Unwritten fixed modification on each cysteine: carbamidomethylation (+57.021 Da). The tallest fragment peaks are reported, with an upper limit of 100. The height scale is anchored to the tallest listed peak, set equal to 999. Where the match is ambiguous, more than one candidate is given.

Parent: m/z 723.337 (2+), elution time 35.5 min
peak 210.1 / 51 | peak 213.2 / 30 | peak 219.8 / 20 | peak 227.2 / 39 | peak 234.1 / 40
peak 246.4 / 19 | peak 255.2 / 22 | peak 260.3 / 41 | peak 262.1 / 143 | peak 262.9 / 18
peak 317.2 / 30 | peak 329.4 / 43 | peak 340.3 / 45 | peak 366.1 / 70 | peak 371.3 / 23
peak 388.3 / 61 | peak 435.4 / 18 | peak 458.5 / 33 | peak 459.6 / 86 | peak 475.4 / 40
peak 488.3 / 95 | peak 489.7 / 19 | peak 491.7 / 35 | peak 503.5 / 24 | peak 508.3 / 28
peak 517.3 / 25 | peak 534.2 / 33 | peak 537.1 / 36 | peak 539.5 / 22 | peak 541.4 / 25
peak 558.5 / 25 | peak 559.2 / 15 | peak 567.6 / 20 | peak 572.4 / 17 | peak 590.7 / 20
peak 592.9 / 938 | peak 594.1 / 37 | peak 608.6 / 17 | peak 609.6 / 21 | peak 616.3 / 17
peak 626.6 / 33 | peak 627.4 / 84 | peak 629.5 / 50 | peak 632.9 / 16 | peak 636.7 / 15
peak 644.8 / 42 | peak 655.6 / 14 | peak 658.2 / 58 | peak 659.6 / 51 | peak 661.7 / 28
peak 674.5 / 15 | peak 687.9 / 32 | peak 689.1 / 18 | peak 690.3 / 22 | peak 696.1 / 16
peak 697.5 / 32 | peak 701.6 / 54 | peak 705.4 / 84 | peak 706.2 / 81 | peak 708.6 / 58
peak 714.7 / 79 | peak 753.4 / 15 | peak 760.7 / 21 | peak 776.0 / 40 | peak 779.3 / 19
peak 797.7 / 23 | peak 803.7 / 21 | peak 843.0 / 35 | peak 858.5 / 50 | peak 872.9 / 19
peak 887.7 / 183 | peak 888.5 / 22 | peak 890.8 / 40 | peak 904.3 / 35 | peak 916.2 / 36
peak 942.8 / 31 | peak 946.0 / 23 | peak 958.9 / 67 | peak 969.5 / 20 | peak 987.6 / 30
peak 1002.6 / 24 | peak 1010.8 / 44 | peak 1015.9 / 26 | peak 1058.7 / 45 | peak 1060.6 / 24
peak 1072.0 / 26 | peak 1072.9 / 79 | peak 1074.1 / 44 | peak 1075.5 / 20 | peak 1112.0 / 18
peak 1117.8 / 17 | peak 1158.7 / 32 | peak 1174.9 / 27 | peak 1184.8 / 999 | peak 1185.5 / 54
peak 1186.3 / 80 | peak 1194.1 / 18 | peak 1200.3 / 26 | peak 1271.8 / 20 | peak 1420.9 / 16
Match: TCPEAEEAVAAAAR, very high, 99%
Formula: C58H96N18O23S
Intensity explained: 49%
Protein's organism: Arabidopsis thaliana
Observed mass: 1444.659 Da
Explained peaks: y2 at 246.4 | b2 at 262.1 | y4 at 388.3 | y5 at 459.6 | b4 at 488.3 | y6 at 558.5 | y12²⁺ at 592.9 | y7 at 629.5 | y9 at 887.7 | b8 at 888.5 | b9-H2O at 969.5 | b9 at 987.6 | b10 at 1058.7 | y12 at 1184.8

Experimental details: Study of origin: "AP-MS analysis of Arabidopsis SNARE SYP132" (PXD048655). Sample organism: Arabidopsis thaliana. Digest: trypsin. Measured on LTQ Orbitrap Elite (CID). Expect fragment mass errors of up to 0.5 m/z.